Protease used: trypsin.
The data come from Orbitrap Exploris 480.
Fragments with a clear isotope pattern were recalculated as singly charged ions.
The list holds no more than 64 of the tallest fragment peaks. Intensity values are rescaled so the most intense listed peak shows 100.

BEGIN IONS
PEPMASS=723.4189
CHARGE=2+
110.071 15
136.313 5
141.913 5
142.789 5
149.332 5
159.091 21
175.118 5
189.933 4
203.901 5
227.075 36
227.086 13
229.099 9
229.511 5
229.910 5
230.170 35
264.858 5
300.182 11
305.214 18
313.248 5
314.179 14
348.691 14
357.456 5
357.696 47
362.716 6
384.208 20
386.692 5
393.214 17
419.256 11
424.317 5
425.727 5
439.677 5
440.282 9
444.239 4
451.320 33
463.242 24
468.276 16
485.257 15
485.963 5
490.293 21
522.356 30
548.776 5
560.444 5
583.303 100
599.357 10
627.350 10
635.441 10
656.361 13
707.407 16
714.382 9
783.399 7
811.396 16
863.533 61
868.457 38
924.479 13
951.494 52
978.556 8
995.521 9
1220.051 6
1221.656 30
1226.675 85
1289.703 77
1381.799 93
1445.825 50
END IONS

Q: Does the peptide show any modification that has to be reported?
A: Yep: a TMTpro tag on the N-terminus and a TMTpro tag on K7.

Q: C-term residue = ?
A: Lysine, K.

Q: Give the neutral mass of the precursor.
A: 1444.823 Da, obtained as 2 × (m/z − 1.00728).

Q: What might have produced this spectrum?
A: [+304.2071]-YDPMIAK[+304.2071] 95%

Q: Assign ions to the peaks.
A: b2 = 583.30 | y5 = 863.53 | precursor = 1445.83 | y1 = 451.32 | y2 = 522.36 | tag ion = 305.21 | b4 = 811.40 | b1 = 468.28 | b5 = 924.48 | y3 = 635.44 | b6 = 995.52 | a1 = 440.28 | y6 = 978.56 | a4 = 783.40

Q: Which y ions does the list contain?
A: y1, y2, y3, y5 and y6.